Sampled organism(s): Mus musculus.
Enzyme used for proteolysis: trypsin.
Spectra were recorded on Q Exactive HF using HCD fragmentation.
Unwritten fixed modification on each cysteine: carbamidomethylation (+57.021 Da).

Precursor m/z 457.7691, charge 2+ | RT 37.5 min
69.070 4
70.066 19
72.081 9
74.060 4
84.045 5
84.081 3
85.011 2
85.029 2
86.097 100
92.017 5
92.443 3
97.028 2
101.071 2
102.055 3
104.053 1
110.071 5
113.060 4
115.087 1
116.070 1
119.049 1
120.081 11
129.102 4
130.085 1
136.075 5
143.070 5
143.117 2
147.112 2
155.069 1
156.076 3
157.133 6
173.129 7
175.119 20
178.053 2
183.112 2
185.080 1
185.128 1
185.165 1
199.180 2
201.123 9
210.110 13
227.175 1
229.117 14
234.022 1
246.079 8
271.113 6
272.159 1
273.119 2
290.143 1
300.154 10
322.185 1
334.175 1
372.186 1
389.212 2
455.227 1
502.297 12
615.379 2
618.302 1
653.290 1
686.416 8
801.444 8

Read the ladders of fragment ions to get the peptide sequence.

The precursor ion at m/z 457.7691 carries charge 2+, so its neutral mass is 913.524 Da.

In the y series, reading runs from the C-terminus and begins at water plus a proton (19.018):
y1 175.119: +156.101 = R
y2 290.143: +115.024 = D
y4 502.297: +212.154 = a gap that may be L/I + V (this step gives no order)
y5 615.379: +113.082 = L/I
y6 686.416: +71.037 = A
y7 801.444: +115.028 = D
End of the y ladder to MH+: 113.09 = L/I

The b-ion series, read from the N-terminus, with a start of 1.007 (one proton):
b2 229.117: +228.110 = a gap that may be D + L/I, or E + V, or M + P (this step gives no order)
b3 300.154: +71.037 = A

Combined: LDAL(212.154 Da)DR. These steps give only the mass of each gap. Mass does not tell L from I, so L stands for either.

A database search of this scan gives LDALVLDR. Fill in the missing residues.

212.154: VL, 212.152 by calculation
Calculated mass 913.523 Da; observed 913.524 Da.

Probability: 0.98
Peak labels:
- imm(V), 72.081
- imm(L/I), 86.097
- AL-CO internal, 157.133
- y(1), 175.119
- AL internal, 185.128
- a(2), 201.123
- b(2), 229.117
- a(3), 272.159
- y(2)-NH3, 273.119
- y(2), 290.143
- b(3), 300.154
- y(4), 502.297
- y(5), 615.379
- y(6), 686.416
- y(7), 801.444